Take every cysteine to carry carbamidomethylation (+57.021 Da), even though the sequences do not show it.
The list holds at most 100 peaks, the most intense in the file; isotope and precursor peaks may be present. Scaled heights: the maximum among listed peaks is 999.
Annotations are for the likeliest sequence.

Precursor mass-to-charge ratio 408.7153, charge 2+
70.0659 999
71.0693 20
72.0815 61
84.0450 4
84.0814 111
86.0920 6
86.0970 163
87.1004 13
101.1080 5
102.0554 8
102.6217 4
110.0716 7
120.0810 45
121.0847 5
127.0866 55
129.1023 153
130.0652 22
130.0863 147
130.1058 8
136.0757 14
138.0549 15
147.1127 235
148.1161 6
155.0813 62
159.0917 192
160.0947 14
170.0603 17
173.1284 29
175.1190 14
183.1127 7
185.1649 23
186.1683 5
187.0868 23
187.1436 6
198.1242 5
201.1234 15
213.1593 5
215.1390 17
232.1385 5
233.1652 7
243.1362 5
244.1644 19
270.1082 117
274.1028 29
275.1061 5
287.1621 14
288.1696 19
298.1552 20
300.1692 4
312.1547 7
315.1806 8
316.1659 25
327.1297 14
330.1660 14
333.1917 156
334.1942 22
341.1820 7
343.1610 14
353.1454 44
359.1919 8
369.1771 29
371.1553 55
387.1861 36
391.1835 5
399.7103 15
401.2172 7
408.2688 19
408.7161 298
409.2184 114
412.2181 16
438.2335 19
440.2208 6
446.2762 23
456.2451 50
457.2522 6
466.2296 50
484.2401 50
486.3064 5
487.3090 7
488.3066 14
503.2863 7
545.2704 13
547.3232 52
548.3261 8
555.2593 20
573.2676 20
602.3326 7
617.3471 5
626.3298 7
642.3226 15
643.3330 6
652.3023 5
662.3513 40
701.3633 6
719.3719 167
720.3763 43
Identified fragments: 147.11 y1 +K | 333.19 y2 +W | 446.28 y3 +L | 547.32 y4 +T | 662.35 y5 +D | 719.37 y6 +G | 155.08 b2 +PG | 270.11 b3 +D | 371.16 b4 +T | 484.24 b5 +L | 129.10 y1-H2O | 130.09 y1-NH3 | 315.18 y2-H2O | 316.17 y2-NH3 | 701.36 y6-H2O | 353.15 b4-H2O | 466.23 b5-H2O | 652.30 b6-H2O | 127.09 a2 | 343.16 a4 | 456.25 a5 | 399.71 p-H2O++ | 408.72 p++ | 187.14 internal TL-CO | 215.14 internal TL | 274.10 internal GDT | 300.17 internal LW | 312.15 internal DTL-H2O | 330.17 internal DTL | 387.19 internal GDTL | 401.22 internal TLW | 70.07 imm(P) | 84.08 imm(K-NH3) | 86.10 imm(L/I) | 101.11 imm(K) | 159.09 imm(W) | 71.07 imm(P) isotope | 87.10 imm(L/I) isotope | 130.11 y1-H2O isotope | 148.12 y1 isotope | 160.09 imm(W) isotope | 275.11 internal GDT isotope | 334.19 y2 isotope | 409.22 p++ isotope | 457.25 a5 isotope | 548.33 y4 isotope | 720.38 y6 isotope
Peptide: PGDTLWK (confidence 99%)
PTMs: none | Chemical formula: C38H57N9O11 | Mass error: -2.1 ppm | Share of listed intensity explained: 85% | Backbone bonds with an ion: 6 of 6 | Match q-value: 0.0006 | Neutral mass: 815.416 Da | Residues the ladder does not order: none

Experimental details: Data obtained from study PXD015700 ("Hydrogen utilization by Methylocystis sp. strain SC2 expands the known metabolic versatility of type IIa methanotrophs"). The sample was obtained from Methylocystis hydrogenophila. Sample conditions: strain: SC2; material: cells. The protease used was trypsin. Measurements were performed with Q Exactive as the instrument.